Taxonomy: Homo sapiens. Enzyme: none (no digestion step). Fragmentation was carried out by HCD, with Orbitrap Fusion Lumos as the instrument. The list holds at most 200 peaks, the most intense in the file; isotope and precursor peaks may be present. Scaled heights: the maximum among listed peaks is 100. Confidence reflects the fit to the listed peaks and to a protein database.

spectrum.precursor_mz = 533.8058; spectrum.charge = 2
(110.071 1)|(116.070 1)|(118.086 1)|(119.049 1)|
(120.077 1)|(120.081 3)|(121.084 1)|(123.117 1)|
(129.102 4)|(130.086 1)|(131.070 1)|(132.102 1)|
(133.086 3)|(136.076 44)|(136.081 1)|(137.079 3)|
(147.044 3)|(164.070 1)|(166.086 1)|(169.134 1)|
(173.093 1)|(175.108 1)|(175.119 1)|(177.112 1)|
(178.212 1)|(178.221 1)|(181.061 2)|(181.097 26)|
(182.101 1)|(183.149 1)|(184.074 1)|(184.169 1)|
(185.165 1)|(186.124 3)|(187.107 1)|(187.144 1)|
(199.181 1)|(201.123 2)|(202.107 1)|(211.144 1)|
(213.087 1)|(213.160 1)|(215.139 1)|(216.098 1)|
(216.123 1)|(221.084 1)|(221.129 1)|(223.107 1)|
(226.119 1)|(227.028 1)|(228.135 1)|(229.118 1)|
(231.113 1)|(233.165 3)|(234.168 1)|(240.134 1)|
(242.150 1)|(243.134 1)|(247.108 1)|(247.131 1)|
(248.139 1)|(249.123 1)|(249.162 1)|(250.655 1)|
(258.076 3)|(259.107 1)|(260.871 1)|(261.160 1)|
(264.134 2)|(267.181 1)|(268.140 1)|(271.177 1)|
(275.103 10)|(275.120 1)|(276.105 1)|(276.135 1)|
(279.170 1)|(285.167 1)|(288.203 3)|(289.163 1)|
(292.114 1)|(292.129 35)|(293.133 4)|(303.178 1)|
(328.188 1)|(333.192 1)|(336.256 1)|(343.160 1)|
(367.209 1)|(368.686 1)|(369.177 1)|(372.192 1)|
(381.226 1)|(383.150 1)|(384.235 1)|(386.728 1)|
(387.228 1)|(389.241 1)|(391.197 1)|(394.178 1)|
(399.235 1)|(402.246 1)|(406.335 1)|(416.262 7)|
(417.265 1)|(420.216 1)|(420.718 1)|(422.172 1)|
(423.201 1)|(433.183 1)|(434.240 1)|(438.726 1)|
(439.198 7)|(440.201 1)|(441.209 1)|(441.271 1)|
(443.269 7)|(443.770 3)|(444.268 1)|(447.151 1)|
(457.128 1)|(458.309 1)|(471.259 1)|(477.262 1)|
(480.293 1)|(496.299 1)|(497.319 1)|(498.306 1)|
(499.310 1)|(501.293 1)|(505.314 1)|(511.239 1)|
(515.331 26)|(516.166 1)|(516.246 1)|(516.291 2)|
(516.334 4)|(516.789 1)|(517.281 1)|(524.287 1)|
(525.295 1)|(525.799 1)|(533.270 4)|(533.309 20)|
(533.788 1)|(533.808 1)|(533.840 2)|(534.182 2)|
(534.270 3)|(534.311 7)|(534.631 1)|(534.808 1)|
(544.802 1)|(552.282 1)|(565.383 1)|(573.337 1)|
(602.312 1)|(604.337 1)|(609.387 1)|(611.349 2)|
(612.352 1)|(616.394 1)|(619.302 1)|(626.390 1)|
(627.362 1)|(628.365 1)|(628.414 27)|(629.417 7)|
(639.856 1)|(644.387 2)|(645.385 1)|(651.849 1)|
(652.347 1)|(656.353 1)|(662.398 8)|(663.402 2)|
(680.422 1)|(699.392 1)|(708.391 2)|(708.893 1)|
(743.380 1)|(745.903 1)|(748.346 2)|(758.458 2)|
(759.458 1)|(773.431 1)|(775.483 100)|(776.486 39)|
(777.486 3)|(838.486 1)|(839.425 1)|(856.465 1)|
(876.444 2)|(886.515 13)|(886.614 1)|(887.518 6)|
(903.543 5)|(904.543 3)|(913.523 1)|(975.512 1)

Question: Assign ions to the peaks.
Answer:
Imm-F 120.08
Imm-F isotope 121.08
y1+ 132.10
Imm-Y 136.08
Imm-Y isotope 137.08
int IV-CO 185.17
int IV 213.16
int VQ 228.14
int FI-CO 233.17
int FI-CO isotope 234.17
int QF-CO 248.14
int FI 261.16
a2+ 264.13
y2-NH3+ 271.18
b2-NH3+ 275.10
b2-NH3+ isotope 276.11
int QF 276.14
int QR 285.17
y2+ 288.20
b2+ 292.13
b2+ isotope 293.13
int VQR 384.24
y3-NH3+ 399.24
y3+ 416.26
y3+ isotope 417.27
b3-NH3+ 422.17
b3+ 439.20
b3+ isotope 440.20
y4-H2O+ 497.32
y4-NH3+ 498.31
y4-NH3+ isotope 499.31
y4+ 515.33
a4+ 524.29
prec-NH3++ 525.30
prec-NH3++ isotope 525.80
prec++ 533.81
b4+ 552.28
y5+ 628.41
y5+ isotope 629.42
y6-NH3+ 758.46
y6-NH3+ isotope 759.46
y6+ 775.48
y6+ isotope 776.49
y6+ 2nd isotope 777.49
y7-NH3+ 886.52
y7-NH3+ isotope 887.52
y7+ 903.54
y7+ isotope 904.54

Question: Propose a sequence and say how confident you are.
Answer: YQFIVQRI
Reliability: high, 99%

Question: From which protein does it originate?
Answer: Proton-coupled amino acid transporter 1 (SLC36A1, Q7Z2H8), residues 236 to 243.

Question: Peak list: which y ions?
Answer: y1, y2, y3, y4, y5, y6 and y7.

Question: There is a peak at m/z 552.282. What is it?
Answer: What appears at m/z 552.282 is b4+, namely the first 4 residues (YQFI), charge 1+.